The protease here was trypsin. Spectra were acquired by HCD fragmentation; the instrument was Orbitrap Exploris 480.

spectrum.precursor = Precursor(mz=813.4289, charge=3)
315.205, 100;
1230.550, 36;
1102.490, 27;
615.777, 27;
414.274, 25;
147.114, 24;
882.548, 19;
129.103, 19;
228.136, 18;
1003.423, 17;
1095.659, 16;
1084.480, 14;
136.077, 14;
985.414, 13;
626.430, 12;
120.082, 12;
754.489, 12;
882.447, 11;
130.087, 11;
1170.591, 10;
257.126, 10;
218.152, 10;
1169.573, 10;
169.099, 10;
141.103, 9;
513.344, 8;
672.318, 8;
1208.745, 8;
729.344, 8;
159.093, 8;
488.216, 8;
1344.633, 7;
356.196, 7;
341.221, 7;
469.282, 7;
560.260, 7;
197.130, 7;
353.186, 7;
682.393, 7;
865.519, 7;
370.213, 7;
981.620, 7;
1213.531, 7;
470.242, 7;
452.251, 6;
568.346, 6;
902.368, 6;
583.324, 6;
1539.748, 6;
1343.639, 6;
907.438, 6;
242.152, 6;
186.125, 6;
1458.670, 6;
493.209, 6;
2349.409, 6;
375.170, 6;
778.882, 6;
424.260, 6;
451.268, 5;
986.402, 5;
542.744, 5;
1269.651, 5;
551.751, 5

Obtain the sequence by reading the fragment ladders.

A precursor at m/z 813.4289 with charge 3+ means a neutral mass of 2437.265 Da.

y series read C-terminus first; origin at water plus a proton (19.018):
y1 147.114: +128.096 = K
y2 218.152: +71.038 = A
y3 315.205: +97.053 = P
y4 414.274: +99.069 = V
y5 513.344: +99.070 = V
y6 626.430: +113.086 = L/I
y7 754.489: +128.059 = Q
y8 882.548: +128.059 = Q
y9 981.620: +99.072 = V
y10 1095.659: +114.039 = N
y11 1208.745: +113.086 = L/I
From the final y ion to the full peptide (MH+): 1229.53 = residues not identified by this step

b-ion series, N-terminus onward, starting at 1.007 (a proton):
b 375.170: +374.163 = residues not identified by this step
b 902.368: +527.198 = residues not identified by this step
b 1003.423: +101.055 = T
b 1102.490: +99.067 = V
b 1230.550: +128.060 = Q
b 1343.639: +113.089 = L/I

Sequence with mass gaps: <374.163><527.198>TVQLNVQQLVVPAK. L stands for leucine or isoleucine, which have the same mass.

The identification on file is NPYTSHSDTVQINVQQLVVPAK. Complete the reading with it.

374.163 Da is NPY, whose residues add up to 374.159.
527.198 Da is TSHSD, whose residues add up to 527.198.
Its calculated mass is 2437.260 Da, and the precursor gives 2437.265.

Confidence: near certain, 99%
Matched peaks: 147.11 is y1+, 218.15 is y2+, 315.21 is y3+, 414.27 is y4+, 513.34 is y5+, 626.43 is y6+, 754.49 is y7+, 882.55 is y8+, 981.62 is y9+, 1095.66 is y10+, 1208.75 is y11+, 375.17 is b3+, 902.37 is b8+, 1003.42 is b9+, 1102.49 is b10+, 551.75 is b10++, 1230.55 is b11+, 615.78 is b11++, 1343.64 is b12+, 672.32 is b12++, 729.34 is b13++, 778.88 is b14++, 129.10 is y1-H2O+, 130.09 is y1-NH3+, 865.52 is y8-NH3+, 985.41 is b9-H2O+, 986.40 is b9-NH3+, 493.21 is b9-H2O++, 1084.48 is b10-H2O+, 542.74 is b10-H2O++, 1213.53 is b11-NH3+, 141.10 is internal-PA-CO, 169.10 is internal-PA, 197.13 is internal-VP, 228.14 is internal-VQ, 242.15 is internal-QI, 257.13 is internal-QQ, 341.22 is internal-VQI, 356.20 is internal-QIN, 370.21 is internal-QQL, 469.28 is internal-VQQL, 470.24 is internal-NVQQ, 136.08 is Imm-Y, 1344.63 is b12+ 13C